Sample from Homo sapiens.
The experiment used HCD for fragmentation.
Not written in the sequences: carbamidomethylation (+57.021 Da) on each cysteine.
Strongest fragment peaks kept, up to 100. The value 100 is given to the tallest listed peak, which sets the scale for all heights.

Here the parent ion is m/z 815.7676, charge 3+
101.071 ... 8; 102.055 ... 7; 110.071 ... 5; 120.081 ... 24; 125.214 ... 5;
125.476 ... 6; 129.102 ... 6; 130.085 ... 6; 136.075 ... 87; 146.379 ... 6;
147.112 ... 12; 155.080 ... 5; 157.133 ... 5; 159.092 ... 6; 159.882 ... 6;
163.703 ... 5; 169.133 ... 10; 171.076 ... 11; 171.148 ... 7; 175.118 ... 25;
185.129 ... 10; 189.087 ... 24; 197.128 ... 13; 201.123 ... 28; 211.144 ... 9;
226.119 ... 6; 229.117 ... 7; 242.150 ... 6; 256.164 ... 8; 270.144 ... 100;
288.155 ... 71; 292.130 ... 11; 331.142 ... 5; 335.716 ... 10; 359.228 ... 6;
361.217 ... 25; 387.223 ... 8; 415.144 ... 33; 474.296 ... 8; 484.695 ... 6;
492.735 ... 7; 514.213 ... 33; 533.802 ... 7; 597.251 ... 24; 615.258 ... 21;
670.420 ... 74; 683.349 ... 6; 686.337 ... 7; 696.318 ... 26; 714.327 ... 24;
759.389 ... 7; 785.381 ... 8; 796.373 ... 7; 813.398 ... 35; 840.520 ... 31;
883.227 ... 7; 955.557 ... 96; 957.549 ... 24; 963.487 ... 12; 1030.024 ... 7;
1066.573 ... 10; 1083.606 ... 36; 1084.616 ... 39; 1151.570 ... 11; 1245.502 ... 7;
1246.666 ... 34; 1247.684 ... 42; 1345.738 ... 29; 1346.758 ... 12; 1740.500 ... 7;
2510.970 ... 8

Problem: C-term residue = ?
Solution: R, arginine.

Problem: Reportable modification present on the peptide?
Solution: Yes. Modification(s): deamidation on N15.

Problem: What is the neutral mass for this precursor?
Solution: The neutral mass is 2444.281 Da, from (m/z − 1.00728) × 3.

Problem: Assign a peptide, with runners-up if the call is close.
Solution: STVVPSDDVTVVYQN[Deamidated]GLPVISVR (very high, 99%)

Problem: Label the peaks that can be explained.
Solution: y1 = 175.118, y3 = 361.217, y4 = 474.296, y6 = 670.420, y6(2+) = 335.716, y8 = 840.520, y9 = 955.557, y10 = 1083.606, y11 = 1246.666, y12 = 1345.738, y19(2+) = 1030.024, b2 = 189.087, b3 = 288.155, b4 = 387.223, b7 = 686.337, y10-17 = 1066.573, y10-17(2+) = 533.802, b2-18 = 171.076, b3-18 = 270.144, a4 = 359.228, int. VP-28 = 169.133, int. VP = 197.128, int. TV = 201.123, int. LP = 211.144, int. YQ = 292.130, int. PSDD = 415.144, int. PSDDV = 514.213, int. PSDDVT = 615.258, imm Q = 101.071, imm Y = 136.075, y10 iso1 = 1084.616

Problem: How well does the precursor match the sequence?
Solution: Calc. m/z 815.7672, error +0.4 ppm.

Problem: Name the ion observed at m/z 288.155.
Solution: The peak at m/z 288.155 is assigned to b3, which represents the first 3 residues (STV), charge 1+.

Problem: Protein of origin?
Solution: Calcium uniporter protein, mitochondrial (MCU, Q8NE86), residues 67 to 89.

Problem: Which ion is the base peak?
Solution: m/z 270.144 is b3-18: the first 3 residues (STV), charge 1+ after loss of water.